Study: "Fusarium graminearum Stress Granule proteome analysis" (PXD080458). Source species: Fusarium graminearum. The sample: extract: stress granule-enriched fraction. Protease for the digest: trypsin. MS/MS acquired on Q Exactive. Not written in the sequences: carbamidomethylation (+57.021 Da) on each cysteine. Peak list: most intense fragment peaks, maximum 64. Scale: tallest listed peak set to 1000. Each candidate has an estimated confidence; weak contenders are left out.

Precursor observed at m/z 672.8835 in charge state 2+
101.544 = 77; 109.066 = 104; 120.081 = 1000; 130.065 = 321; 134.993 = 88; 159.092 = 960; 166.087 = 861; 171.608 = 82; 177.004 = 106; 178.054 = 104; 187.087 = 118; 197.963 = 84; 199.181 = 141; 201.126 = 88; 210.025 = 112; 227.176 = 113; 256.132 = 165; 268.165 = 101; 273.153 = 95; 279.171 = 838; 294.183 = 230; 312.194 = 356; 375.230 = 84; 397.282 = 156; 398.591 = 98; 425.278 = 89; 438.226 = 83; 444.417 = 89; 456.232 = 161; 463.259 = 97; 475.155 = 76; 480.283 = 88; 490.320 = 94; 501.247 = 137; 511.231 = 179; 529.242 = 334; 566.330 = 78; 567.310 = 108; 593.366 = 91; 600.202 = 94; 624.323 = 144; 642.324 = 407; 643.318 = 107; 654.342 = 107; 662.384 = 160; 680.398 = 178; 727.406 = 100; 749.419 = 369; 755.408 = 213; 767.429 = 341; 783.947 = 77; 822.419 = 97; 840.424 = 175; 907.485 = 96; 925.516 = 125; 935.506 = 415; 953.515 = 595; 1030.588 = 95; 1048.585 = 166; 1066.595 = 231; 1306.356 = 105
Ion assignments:
120.081	Imm-F
159.092	Imm-W
166.087	y(1)
199.181	int(IL-CO)
227.176	int(IL)
256.132	int(PAS)
279.171	y(2)
294.183	b(3)-H2O
312.194	b(3)
397.282	a(4)
425.278	b(4)
480.283	int(PTLPA)
529.242	int(PASSW)
593.366	b(6)
642.324	int(PASSWI)
662.384	b(7)-H2O
680.398	b(7)
749.419	b(8)-H2O
767.429	b(8)
925.516	a(9)
935.506	b(9)-H2O
953.515	b(9)
1048.585	b(10)-H2O
1066.595	b(10)
Peptide matches:
1. LPTLPASSWILF (prob. 99%)
Chemical formula: C67H101N13O16 | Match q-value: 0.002 | Organism: Gibberella zeae | Order not fixed by the main ion series: L1-T3, P5-A6